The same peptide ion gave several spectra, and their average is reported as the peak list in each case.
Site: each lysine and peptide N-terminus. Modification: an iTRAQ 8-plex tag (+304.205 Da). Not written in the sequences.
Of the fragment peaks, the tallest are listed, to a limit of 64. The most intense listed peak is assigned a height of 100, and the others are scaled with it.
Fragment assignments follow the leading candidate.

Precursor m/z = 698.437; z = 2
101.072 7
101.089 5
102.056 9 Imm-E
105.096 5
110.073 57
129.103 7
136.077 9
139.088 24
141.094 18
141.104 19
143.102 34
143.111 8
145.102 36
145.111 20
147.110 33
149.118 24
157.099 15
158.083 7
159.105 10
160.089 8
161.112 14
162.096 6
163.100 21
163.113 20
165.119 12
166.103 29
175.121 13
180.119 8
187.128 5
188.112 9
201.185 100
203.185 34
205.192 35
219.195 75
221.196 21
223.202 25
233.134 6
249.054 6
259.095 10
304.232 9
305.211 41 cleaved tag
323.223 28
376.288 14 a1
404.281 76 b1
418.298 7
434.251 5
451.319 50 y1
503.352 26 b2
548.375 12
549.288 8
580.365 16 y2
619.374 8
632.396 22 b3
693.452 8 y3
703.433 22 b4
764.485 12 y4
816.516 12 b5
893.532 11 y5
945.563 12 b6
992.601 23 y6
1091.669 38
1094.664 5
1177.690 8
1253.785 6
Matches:
  VVEALEK (secure, 99%)
Molecular formula: C49[13C]14H110N14[15N]2O18; Share of listed intensity explained: 28%; Bonds covered: 6 of 6; Protein's organism: Escherichia coli; Order not fixed by the main ion series: none

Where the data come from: organism=Escherichia coli. Fragmentation: HCD.